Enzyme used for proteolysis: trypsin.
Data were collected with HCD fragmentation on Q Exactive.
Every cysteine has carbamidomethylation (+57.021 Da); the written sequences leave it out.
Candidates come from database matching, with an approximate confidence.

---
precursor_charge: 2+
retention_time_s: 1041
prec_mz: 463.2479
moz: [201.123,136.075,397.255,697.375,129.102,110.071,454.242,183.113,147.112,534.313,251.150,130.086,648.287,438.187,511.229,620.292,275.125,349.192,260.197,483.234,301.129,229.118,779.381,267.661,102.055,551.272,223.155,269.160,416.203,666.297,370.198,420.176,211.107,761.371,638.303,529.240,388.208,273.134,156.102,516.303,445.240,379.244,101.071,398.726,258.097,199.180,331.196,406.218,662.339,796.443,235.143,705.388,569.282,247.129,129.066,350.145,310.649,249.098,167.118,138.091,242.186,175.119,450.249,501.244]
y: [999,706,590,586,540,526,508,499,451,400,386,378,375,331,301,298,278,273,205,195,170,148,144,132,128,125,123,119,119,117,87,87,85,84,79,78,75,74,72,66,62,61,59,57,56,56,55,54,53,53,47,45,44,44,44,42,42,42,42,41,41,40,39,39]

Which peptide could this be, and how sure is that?
EVYHHLK (very strong)

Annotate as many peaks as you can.
147.112,y1
260.197,y2
397.255,y3
534.313,y4
267.661,y4++
697.375,y5
349.192,y5++
796.443,y6
398.726,y6++
229.118,b2
529.240,b4
666.297,b5
779.381,b6
129.102,y1-H2O
130.086,y1-NH3
242.186,y2-H2O
379.244,y3-H2O
516.303,y4-H2O
211.107,b2-H2O
511.229,b4-H2O
648.287,b5-H2O
761.371,b6-H2O
102.055,a1
201.123,a2
501.244,a4
638.303,a5
454.242,precursor-H2O++
223.155,int. HL-CO
247.129,int. HH-CO
251.150,int. HL
273.134,int. YH-CO
275.125,int. HH
301.129,int. YH
388.208,int. HHL
438.187,int. YHH
551.272,int. YHHL
110.071,Imm-H
136.075,Imm-Y

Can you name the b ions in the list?
b2, b4, b5 and b6.